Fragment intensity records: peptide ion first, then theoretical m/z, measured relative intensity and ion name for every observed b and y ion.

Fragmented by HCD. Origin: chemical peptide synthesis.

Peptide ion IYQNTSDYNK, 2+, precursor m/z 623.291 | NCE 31
147.113 17 y1+
261.156 16 y2+
277.155 39 b2+
405.213 11 b3+
424.219 21 y3+
485.217 12 y8++
519.256 6 b4+
539.246 13 y4+
566.749 9 y9++
626.278 27 y5+
727.326 38 y6+
841.369 100 y7+
969.427 82 y8+
1132.491 50 y9+

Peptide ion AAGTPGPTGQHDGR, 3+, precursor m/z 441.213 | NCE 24
143.081 6 b2+
200.103 3 b3+
232.140 4 y2+
301.151 9 b4+
434.207 7 y8++
462.718 6 y9++
484.226 1 y4+
511.244 100 y10++
561.768 2 y11++
590.279 10 y12++
625.797 2 y13++
867.407 1 y8+
924.428 1 y9+

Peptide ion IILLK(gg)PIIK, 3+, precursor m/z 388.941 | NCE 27
147.113 19 y1+
227.175 59 b2+
235.670 8 y4++
260.197 24 y2+
340.259 14 b3+
356.739 5 y5++
373.281 5 y3+
413.281 23 y6++
453.344 2 b4+
469.823 26 y7++
470.334 100 y4+
712.472 47 y5+
792.534 4 b6+
825.556 30 y6+
938.640 5 y7+

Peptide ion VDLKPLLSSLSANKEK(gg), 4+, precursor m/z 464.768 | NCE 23
131.081 5 y1++
215.103 54 b2+
261.156 21 y1+
301.835 6 y7+++
316.672 5 y4++
328.187 8 b3+
330.845 6 y8+++
333.713 7 b6++
352.190 10 y5++
359.856 9 y9+++
390.198 7 y2+
390.255 20 b7++
395.706 60 y6++
397.551 5 y10+++
433.771 19 b8++
452.248 43 y7++
467.596 4 y12+++
477.287 9 b9++
495.764 31 y8++
510.295 13 y13+++
518.293 15 y3+
533.829 7 b10++
539.280 56 y9++
547.989 25 y14+++
553.334 5 b5+
577.345 10 b11++
586.332 30 y15+++
595.822 11 y10++
632.336 61 y4+
666.419 68 b6+
700.891 44 y12++
703.373 43 y5+
764.938 7 y13++
779.503 31 b7+
790.405 100 y6+
866.535 11 b8+
903.489 8 y7+
953.567 19 b9+
990.521 2 y8+

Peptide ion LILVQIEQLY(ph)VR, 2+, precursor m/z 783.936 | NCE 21
175.119 15 y1+
227.175 37 b2+
274.187 19 y2+
340.259 53 b3+
439.328 57 b4+
517.217 43 y3+
564.776 12 y8++
567.386 40 b5+
614.310 36 y9++
630.301 28 y4+
670.852 100 y10++
680.471 51 b6+
758.360 21 y5+
809.513 24 b7+
887.402 74 y6+
937.572 14 b8+
1000.486 67 y7+
1050.656 30 b9+
1128.545 61 y8+
1227.613 40 y9+
1293.685 11 b10+
1340.697 19 y10+

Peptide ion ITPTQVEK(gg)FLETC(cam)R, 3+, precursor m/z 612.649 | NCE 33
175.119 9 y1+
215.139 54 b2+
335.150 11 y2+
339.666 3 y5++
413.200 1 y6++
436.197 50 y3+
506.277 1 b8++
534.269 10 y7++
565.240 100 y4+
598.790 3 y8++
648.324 7 y9++
678.324 83 y5+
712.354 7 y10++
762.877 17 y11++
769.409 2 b7+
811.404 94 y12++
825.392 76 y6+
861.928 10 y13++
1067.530 29 y7+
1196.573 45 y8+
1295.641 27 y9+
1423.700 7 y10+
1524.748 4 y11+

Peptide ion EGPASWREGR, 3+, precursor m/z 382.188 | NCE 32
175.119 33 y1+
181.095 4 y3++
187.071 26 b2+
232.140 18 y2+
259.146 10 y4++
352.185 30 y5++
361.183 35 y3+
395.701 100 y6++
431.220 93 y7++
479.746 33 y8++
508.257 12 y9++
517.284 57 y4+
703.363 74 y5+
790.395 36 y6+
861.433 5 y7+

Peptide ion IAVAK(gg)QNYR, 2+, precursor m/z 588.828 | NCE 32
175.119 15 y1+
185.128 61 b2+
284.197 13 b3+
338.182 7 y2+
411.714 16 y5++
447.233 20 y6++
452.225 13 y3+
496.767 31 y7++
532.286 13 y8++
580.284 44 y4+
822.422 48 y5+
893.459 100 y6+
992.527 57 y7+
1063.564 20 y8+

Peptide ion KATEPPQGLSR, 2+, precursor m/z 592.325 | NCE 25
175.119 2 y1+
200.139 12 b2+
262.151 2 y2+
301.187 5 b3+
377.714 13 y7++
430.230 38 b4+
432.257 2 y4+
527.282 2 b5+
528.278 3 y10++
657.368 8 y6+
752.394 1 b7+
754.421 100 y7+
883.463 10 y8+
922.499 2 b9+
984.511 30 y9+
1009.531 1 b10+
1055.548 26 y10+

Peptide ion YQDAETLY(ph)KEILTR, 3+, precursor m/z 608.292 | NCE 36
175.119 52 y1+
276.167 34 y2+
292.129 35 b2+
389.251 64 y3+
407.156 13 b3+
501.755 47 y7++
502.335 61 y4+
558.297 37 y8++
608.820 73 y9++
631.377 75 y5+
673.342 21 y10++
708.860 24 y11++
759.472 81 y6+
766.374 47 y12++
1002.502 100 y7+
1115.586 45 y8+
1216.634 50 y9+